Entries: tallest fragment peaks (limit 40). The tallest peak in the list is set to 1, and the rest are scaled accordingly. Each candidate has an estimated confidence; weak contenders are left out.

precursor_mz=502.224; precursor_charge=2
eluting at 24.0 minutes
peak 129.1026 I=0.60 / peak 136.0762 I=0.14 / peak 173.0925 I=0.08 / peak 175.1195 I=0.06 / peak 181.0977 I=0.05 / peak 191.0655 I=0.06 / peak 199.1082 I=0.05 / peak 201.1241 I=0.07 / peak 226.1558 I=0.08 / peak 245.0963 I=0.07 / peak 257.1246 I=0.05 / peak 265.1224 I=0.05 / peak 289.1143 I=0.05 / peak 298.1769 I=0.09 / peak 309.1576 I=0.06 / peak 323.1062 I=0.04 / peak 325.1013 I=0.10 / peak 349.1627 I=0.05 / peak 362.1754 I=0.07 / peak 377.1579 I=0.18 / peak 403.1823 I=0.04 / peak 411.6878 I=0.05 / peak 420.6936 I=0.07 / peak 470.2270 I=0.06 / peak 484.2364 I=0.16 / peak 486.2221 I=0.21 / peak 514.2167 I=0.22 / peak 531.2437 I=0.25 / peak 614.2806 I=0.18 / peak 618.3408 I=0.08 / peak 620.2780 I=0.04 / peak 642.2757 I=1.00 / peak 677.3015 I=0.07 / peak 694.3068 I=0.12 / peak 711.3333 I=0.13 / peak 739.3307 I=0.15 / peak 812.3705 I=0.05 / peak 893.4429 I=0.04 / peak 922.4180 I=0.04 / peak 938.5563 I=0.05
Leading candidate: [-17.0265]-QQHHQPM[+15.9949]V, 0.98
Mods: cyclisation to pyroglutamate on the N-terminus and oxidation on M7 | Theoretical neutral mass: 1002.4341 Da | Protein: Protein unc-13 homolog D (UNC13D, Q70J99)
Peaks accounted for: 201.1241 [y2-CH4SO] | 265.1224 [y2] | 298.1769 [y3-CH4SO] | 349.1627 [a3] | 362.1754 [y3] | 377.1579 [b3] | 403.1823 [internal-QHH] | 470.2270 [precursor-CH4SO++] | 486.2221 [a4] | 514.2167 [b4] | 531.2437 [internal-QHHQ] | 614.2806 [a5] | 642.2757 [b5] | 711.3333 [a6] | 739.3307 [b6]

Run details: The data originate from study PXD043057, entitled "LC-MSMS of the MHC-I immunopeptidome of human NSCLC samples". Sample organism: Homo sapiens. Conditions of this sample: material: lung tumor tissue; clinical group: non-small cell lung carcinoma; extract: MHC class I immunoprecipitation (W6/32), eluted peptides. The peptides under study were measured in the absence of a protease digestion step. These spectra were measured on orbitrap.